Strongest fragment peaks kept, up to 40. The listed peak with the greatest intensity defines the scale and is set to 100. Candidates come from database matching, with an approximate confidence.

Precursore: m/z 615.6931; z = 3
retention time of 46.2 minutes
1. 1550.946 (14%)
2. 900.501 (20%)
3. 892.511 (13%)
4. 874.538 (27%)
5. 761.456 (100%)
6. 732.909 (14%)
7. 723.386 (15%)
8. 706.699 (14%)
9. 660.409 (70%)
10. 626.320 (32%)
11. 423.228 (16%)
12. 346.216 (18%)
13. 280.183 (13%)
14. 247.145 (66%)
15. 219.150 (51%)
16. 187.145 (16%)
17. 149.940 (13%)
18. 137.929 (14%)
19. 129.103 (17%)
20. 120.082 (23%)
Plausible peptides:
  FVVPELTNALTGTTLLR, fairly high
Molecular formula: C84H141N21O25; Error: +9.1 ppm; Explained intensity: 68%; Backbone bonds with an ion: 5 of 16; Observed mass: 1844.057 Da; Order taken from the database: F1-V2, P4-A9, G12-R17
Interpreted peaks:
m/z 120.08: imm F
m/z 219.15: a2
m/z 247.15: b2
m/z 346.22: b3
m/z 626.32: int(PELTNA)
m/z 660.41: y6
m/z 761.46: y7
m/z 874.54: y8

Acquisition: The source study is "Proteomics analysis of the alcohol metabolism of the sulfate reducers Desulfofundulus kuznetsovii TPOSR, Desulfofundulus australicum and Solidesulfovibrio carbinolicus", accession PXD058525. Recorded for this sample: material: cells; genotype: wild type; treatment: electron donor: methanol; dose: 20 mM; medium: sulfate basal medium with cobalt and vitamin B12; time: mid-exponential phase. Enzyme used for proteolysis: trypsin. The fragmentation method was HCD, and the measurements were made on Orbitrap Exploris 480.